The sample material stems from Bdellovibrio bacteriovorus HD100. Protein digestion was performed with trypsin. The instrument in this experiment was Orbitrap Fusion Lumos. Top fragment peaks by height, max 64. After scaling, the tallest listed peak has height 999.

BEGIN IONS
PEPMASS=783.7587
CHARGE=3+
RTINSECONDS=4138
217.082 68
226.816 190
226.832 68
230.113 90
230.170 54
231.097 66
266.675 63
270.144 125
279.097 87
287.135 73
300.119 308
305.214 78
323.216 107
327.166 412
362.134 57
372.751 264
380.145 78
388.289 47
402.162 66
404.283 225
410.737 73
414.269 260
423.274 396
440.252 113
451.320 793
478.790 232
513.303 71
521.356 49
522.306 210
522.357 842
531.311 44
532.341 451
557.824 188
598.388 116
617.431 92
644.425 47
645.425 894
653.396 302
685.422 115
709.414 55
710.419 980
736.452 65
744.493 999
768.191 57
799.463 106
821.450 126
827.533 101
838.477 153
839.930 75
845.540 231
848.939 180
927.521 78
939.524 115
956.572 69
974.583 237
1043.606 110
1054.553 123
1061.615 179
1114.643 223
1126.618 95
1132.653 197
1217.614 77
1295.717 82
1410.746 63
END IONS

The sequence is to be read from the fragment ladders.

The precursor is at m/z 783.7587, its charge is 3+, and its neutral mass is 2348.254 Da.

y series, C-terminal residue first, counted from water plus a proton (19.018):
y1 451.320: +432.302 = K(+304.21)
y2 522.357: +71.037 = A
y3 653.396: +131.039 = M
y4 710.419: +57.023 = G
y5 838.477: +128.058 = Q
y6 939.524: +101.047 = T
y7 1054.553: +115.029 = D
y8 1217.614: +163.061 = Y
Gap between the last y ion and the whole peptide (MH+): 1131.65 = residues left unassigned

b fragments, read from the N-terminus, starting with one proton (1.007):
b1 404.283: +403.276 = V with the terminal +304.21
b2 532.341: +128.058 = Q
b3 645.425: +113.084 = L/I
b4 744.493: +99.068 = V
b5 845.540: +101.047 = T
b6 974.583: +129.043 = E
b7 1061.615: +87.032 = S
b8 1132.653: +71.038 = A
b9 1295.717: +163.064 = Y
b10 1410.746: +115.029 = D

The peptide in the match is (tmtpro)-VQIVTESAYDTQGMAK(tmtpro), at 2348.254 Da by calculation. Note that the steps do not separate L from I.

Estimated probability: 0.99
Fragment matches:
mz,ion
451.320,y1
522.357,y2
653.396,y3
710.419,y4
838.477,y5
939.524,y6
1054.553,y7
1217.614,y8
404.283,b1
532.341,b2
645.425,b3
744.493,b4
845.540,b5
974.583,b6
1061.615,b7
1132.653,b8
1295.717,b9
1410.746,b10
821.450,y5-NH3
827.533,b5-H2O
956.572,b6-H2O
1043.606,b7-H2O
1114.643,b8-H2O
617.431,a3
217.082,internal ES
230.113,internal TQ
231.097,internal TE
279.097,internal YD
287.135,internal TQG
362.134,internal YDT-H2O
380.145,internal YDT
402.162,internal DTQG
305.214,intact tag